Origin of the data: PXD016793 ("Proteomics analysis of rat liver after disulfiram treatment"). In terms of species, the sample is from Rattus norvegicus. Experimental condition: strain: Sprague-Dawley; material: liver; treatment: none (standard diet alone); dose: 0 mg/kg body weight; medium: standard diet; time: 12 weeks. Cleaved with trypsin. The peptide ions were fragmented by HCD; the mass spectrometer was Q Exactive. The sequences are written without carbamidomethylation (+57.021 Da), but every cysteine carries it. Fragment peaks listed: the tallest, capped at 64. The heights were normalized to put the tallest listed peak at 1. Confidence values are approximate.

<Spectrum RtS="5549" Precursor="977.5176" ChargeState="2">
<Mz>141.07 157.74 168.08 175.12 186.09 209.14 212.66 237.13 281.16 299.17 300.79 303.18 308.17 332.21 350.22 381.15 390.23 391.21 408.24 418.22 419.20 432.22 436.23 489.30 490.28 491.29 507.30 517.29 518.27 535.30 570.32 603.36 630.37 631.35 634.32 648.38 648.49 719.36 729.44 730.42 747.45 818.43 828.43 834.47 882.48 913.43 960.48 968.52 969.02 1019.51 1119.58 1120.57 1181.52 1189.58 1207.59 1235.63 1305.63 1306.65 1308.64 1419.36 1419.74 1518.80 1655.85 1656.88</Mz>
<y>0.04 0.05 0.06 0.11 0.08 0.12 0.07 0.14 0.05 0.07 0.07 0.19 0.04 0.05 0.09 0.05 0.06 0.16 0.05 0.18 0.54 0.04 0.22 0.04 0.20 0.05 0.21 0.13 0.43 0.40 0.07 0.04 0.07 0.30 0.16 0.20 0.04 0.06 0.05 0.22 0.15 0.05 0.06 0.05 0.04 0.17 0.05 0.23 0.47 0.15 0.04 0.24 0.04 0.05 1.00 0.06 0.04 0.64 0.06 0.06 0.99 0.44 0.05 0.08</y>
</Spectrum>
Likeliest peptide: QGIHVLVSTSNVSSLEGAR 0.99
Modified residues: none
Explained intensity: 83%
Bond coverage: 13 of 18
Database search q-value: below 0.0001
Protein match: Fatty acid synthase (Fasn, P12785)
Location: 1929-1947
Order not fixed by the main ion series: Q1-G2, S10-N11, S13-L15, G17-A18
Ion assignments: 168.08 -> b2-H2O | 175.12 -> y1 | 186.09 -> b2 | 209.14 -> int. HV-CO | 237.13 -> int. HV | 281.16 -> b3-H2O | 299.17 -> b3 | 303.18 -> y3 | 350.22 -> int. IHV | 418.22 -> b4-H2O | 419.20 -> b4-NH3 | 432.22 -> y4 | 436.23 -> b4 | 507.30 -> a5 | 517.29 -> b5-H2O | 518.27 -> b5-NH3 | 535.30 -> b5 | 630.37 -> b6-H2O | 631.35 -> b6-NH3 | 648.38 -> b6 | 719.36 -> y7 | 729.44 -> b7-H2O | 730.42 -> b7-NH3 | 747.45 -> b7 | 818.43 -> y8 | 828.43 -> y16++ | 834.47 -> b8 | 968.52 -> precursor-H2O++ | 969.02 -> precursor-NH3++ | 1019.51 -> y10 | 1119.58 -> b11-NH3 | 1120.57 -> y11 | 1189.58 -> y12-H2O | 1207.59 -> y12 | 1306.65 -> y13 | 1419.74 -> y14 | 1518.80 -> y15 | 1655.85 -> y16